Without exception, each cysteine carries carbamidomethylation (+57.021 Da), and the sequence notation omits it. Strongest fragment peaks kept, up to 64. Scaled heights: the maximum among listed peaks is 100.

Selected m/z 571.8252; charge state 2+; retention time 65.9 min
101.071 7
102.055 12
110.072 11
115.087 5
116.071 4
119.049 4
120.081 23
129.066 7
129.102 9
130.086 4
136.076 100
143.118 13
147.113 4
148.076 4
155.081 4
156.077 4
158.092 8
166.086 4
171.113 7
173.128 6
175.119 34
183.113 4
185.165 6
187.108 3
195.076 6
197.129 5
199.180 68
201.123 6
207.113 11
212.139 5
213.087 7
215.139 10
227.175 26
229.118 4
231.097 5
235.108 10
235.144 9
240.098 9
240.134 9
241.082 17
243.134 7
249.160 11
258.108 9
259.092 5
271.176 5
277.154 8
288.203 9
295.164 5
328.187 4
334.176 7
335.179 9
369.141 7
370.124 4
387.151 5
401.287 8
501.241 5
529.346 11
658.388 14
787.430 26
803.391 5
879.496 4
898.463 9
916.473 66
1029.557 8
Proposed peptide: LLEEEQLLR, probability 0.99
Modifications: none; Chemical formula: C50H87N13O17; Monoisotopic mass: 1141.6343 Da; Intensity explained: 43%; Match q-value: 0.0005; Residues the ladder does not order: none
Fragment assignments:
mz,ion
199.18,a2
916.47,y7
175.12,y1
787.43,y6
227.18,b2
658.39,y5
102.06,imm. E
529.35,y4
898.46,y7-H2O
288.20,y2
401.29,y3
1029.56,y8
158.09,y1-NH3
101.07,imm. Q
369.14,EEQ-H2O internal
271.18,y2-NH3
387.15,EEQ internal

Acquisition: This one is from Brugia malayi. Sample conditions: material: microfilariae; time: microfilariae; treatment: PNGase F deglycosylation in 18O water; extract: total tryptic peptides (no enrichment). Proteolysis was carried out with trypsin. The spectra come from Q Exactive, and fragmentation was by HCD.